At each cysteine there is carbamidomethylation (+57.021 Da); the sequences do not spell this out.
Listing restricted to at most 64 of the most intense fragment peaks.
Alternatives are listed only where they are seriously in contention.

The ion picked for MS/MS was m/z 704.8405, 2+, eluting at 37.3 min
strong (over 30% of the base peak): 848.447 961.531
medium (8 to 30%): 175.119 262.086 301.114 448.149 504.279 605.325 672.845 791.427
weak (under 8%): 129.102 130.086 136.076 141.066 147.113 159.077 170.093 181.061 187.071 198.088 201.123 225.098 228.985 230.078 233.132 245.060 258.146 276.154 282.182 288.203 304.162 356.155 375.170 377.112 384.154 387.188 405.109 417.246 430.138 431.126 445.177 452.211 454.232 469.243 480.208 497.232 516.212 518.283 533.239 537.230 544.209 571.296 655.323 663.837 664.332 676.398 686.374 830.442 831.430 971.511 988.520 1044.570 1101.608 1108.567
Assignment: ADNM[+15.9949]IGSVTSIER
Conf.: very strong
Chemical formula: C56H97N17O23S
Theoretical neutral mass: 1407.6664 Da
Error: +0.0 ppm
Cleavages seen: 10 of 12
Residues whose order the peaks leave open: A1-D2, S7-V8
What each peak is:
  175.12 y1
  304.16 y2
  417.25 y3
  504.28 y4
  605.33 y5
  791.43 y7
  848.45 y8
  961.53 y9
  1108.57 y10
  187.07 b2
  301.11 b3
  448.15 b4
  830.44 y8-H2O
  1044.57 y10-CH4SO
  384.15 b4-CH4SO
  430.14 b4-H2O
  431.13 b4-NH3
  497.23 b5-CH4SO
  544.21 b5-NH3
  159.08 a2
  672.85 p-CH4SO 2+
  201.12 internal-VT
  230.08 internal-DN
  258.15 internal-IGS
  262.09 internal-NM[+15.9949]
  375.17 internal-NM[+15.9949]I
  377.11 internal-DNM[+15.9949]

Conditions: Proteolysis was carried out with trypsin. Measured on Orbitrap Exploris 480 (HCD).